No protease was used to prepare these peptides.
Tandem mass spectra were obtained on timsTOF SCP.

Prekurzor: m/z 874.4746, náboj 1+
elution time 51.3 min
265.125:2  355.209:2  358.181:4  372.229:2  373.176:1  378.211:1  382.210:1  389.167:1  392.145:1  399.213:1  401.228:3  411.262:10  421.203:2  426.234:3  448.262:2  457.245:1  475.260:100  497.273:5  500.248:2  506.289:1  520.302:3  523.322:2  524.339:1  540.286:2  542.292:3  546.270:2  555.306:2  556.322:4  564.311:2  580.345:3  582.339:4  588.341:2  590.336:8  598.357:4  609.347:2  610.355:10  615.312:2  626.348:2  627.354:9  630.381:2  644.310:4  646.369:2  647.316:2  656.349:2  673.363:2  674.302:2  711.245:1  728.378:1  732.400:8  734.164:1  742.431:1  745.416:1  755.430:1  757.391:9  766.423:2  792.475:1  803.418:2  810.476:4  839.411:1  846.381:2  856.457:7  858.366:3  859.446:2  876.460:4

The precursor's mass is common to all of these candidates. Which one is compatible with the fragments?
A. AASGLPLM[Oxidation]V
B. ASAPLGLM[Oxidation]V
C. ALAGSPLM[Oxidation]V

The answer is AASGLPLM[Oxidation]V, option A. How many b and y ions does each candidate match? 9 for A, 6 for B and 7 for C.

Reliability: confident
Annotation:
m/z 265.125: y2
m/z 358.181: internal-PLM[Oxidation]
m/z 378.211: y3
m/z 382.210: b5-H2O
m/z 411.262: y4-CH4SO
m/z 457.245: y4-H2O
m/z 475.260: y4
m/z 497.273: b6
m/z 524.339: y5-CH4SO
m/z 588.341: y5
m/z 610.355: b7
m/z 732.400: y7
m/z 757.391: b8
m/z 803.418: y8
m/z 810.476: p-CH4SO
m/z 856.457: p-H2O